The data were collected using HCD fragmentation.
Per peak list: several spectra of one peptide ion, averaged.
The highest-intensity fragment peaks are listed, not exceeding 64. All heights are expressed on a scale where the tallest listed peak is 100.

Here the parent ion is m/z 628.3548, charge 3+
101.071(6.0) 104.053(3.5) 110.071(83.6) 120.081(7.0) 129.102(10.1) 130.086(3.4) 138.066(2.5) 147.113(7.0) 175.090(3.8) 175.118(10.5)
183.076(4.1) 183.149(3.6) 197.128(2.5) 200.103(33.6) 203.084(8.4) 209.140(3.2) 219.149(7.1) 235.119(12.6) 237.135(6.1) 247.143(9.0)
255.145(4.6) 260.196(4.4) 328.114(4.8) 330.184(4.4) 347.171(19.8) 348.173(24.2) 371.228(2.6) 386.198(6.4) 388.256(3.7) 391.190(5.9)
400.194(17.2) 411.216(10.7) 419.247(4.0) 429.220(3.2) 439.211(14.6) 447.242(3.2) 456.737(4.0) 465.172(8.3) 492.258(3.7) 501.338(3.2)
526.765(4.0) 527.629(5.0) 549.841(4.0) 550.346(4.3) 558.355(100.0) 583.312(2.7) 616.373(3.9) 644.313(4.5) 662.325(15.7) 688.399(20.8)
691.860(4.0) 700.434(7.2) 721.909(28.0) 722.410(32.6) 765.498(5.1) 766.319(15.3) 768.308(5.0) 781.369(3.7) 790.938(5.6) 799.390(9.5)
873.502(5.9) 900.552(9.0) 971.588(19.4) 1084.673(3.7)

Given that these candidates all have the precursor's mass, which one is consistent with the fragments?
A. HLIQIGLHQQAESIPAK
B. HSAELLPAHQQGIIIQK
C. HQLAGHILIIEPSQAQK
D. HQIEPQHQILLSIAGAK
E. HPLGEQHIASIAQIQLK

It is E, HPLGEQHIASIAQIQLK. Count the b and y ions that match: 3 for A, 5 for B, 3 for C, 3 for D and 16 for E.

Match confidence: confident, 99%
Peak identities: [(101.07, "imm Q"), (110.07, "imm H"), (129.10, "y1-H2O"), (130.09, "y1-NH3"), (147.11, "y1"), (235.12, "b2"), (260.20, "y2"), (371.23, "y3-NH3"), (388.26, "y3"), (391.19, "b7-H2O 2+"), (400.19, "b7 2+"), (456.74, "b8 2+"), (492.26, "b9 2+"), (501.34, "y4"), (526.77, "b10-H2O 2+"), (583.31, "b11-H2O 2+"), (644.31, "b6-H2O"), (662.33, "b6"), (691.86, "b13 2+"), (700.43, "y6"), (781.37, "b7-H2O"), (799.39, "b7"), (873.50, "y16 2+"), (900.55, "y8"), (971.59, "y9"), (1084.67, "y10")]